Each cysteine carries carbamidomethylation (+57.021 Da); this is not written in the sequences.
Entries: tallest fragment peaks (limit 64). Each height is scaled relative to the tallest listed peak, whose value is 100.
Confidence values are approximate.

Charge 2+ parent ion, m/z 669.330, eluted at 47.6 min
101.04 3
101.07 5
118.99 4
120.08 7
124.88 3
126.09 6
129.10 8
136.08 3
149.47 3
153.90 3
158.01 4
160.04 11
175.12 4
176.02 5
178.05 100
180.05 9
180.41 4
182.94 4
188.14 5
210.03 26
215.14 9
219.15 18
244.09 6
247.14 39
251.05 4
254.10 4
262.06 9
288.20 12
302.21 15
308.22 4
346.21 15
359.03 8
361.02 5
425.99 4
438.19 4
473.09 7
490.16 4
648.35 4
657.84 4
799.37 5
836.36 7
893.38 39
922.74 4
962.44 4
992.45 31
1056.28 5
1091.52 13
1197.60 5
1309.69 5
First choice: VFVVGTEAEACR
Conf.: 0.90
Modifications: only the fixed ones; Formula: C57H92N16O19S; Theoretical neutral mass: 1336.6445 Da; Order taken from the database: V1-F2, T6-C11
Matched peaks: {"120.08": "immonium F", "175.12": "y1", "219.15": "a2", "247.14": "b2", "346.21": "b3", "438.19": "y8-H2O++", "836.36": "y7", "893.38": "y8", "992.45": "y9", "1091.52": "y10"}

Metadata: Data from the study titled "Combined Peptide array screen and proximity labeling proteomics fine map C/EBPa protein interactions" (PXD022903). The sample was obtained from Homo sapiens. Sample details: strain: NB4; material: cells; genotype: BirA* ligase only (control); extract: neutravidin pulldown of biotinylated proteins; method: BioID, label-free DDA, Q Exactive HF-X. Proteolytic enzyme: trypsin. Peptide fragmentation: HCD.